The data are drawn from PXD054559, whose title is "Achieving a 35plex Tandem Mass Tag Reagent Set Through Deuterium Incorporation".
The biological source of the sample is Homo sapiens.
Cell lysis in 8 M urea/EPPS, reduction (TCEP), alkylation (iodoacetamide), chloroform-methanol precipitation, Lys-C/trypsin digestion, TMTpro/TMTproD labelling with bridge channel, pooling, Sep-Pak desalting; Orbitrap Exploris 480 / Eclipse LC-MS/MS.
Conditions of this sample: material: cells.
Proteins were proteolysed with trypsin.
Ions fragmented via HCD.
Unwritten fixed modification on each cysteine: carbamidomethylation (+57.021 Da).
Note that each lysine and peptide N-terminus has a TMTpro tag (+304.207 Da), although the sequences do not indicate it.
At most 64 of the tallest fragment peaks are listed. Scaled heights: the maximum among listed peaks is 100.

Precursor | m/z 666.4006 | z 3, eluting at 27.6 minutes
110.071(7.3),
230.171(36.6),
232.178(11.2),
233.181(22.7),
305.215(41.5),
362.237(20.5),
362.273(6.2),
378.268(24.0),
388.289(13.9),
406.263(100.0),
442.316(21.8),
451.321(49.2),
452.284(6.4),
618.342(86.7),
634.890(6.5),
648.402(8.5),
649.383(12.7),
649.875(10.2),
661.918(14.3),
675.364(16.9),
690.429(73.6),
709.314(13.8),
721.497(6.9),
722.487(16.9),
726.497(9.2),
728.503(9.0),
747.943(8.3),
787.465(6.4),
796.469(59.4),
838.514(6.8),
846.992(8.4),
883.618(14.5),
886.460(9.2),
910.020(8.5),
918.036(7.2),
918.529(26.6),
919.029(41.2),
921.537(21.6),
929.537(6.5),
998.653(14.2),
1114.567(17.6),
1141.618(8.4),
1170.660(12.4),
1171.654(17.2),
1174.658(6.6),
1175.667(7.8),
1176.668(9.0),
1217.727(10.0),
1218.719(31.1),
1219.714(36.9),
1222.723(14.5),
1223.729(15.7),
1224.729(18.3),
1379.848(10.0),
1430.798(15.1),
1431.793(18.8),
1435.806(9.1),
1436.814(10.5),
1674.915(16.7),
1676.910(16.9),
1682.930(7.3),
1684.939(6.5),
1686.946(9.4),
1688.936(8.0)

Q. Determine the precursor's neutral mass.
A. 1996.180 Da, where the mass equals 3 times (m/z − 1.00728).

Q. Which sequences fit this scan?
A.
* TPN[+0.9840]GPNIDKK (99%)

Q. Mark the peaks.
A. 305.215 (tag ion); 378.268 (a1); 406.263 (b1); 442.316 (y2(2+)); 451.321 (y1); 618.342 (b3); 661.918 (y6(2+)); 675.364 (b4); 690.429 (y7(2+)); 747.943 (y8(2+)); 787.465 (y9-H2O(2+)); 796.469 (y9(2+)); 883.618 (y2); 886.460 (b6); 998.653 (y3); 1114.567 (b8); 1379.848 (y7)